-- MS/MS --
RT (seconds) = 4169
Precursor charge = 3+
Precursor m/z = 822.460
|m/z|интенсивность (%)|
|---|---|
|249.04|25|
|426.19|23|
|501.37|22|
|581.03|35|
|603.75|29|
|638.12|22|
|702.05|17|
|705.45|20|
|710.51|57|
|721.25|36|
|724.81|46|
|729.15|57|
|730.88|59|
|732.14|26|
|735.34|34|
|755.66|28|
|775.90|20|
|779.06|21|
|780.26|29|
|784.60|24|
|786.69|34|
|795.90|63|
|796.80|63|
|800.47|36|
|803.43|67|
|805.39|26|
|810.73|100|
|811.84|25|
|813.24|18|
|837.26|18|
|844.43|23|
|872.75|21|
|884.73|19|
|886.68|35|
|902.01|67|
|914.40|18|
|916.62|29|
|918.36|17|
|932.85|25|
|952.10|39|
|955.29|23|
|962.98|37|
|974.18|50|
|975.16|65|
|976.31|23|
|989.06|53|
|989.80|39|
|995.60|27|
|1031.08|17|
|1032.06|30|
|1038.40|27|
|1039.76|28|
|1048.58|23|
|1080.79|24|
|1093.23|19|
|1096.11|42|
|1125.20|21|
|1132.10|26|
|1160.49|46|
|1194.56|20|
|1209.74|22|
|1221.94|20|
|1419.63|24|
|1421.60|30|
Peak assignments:
m/z 803.43: y8
m/z 916.62: y17++
m/z 974.18: y18++
m/z 1038.40: y19++
m/z 705.45: b6
m/z 1039.76: b18++
m/z 1132.10: b20++
m/z 1160.49: b21++
m/z 501.37: b4-H2O
m/z 902.01: b16-H2O++
m/z 249.04: a2
m/z 710.51: y13++ or b12++
m/z 1419.63: y13 or b12
Top hit: LYNKDAVIEFLLDKSAEKALGK - probable
Mods: none; Formula: C113H185N27O34; Bond coverage: 8 of 21; Source protein: Replication termination factor 2 (RTF2, Q9BY42); Residues: 56-77; Organism: Homo sapiens; Observed mass: 2464.358 Da

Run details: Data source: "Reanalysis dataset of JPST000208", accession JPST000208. The sample originates from Homo sapiens. SILAC-labelled cell lysates (SW480 light, SW620 heavy) mixed, digested, separated by strong cation exchange fractionation followed by reversed-phase nanoLC-MS/MS with CID on an LTQ Orbitrap Velos. Sample details: material: cultured cells; health: colorectal cancer; mixed cell lines: SW480 (non-metastatic) and SW620 (metastatic). Enzymatic digestion was performed using trypsin. Acquisition instrument: LTQ Orbitrap Velos. Fragment m/z values are accurate only to about 0.5.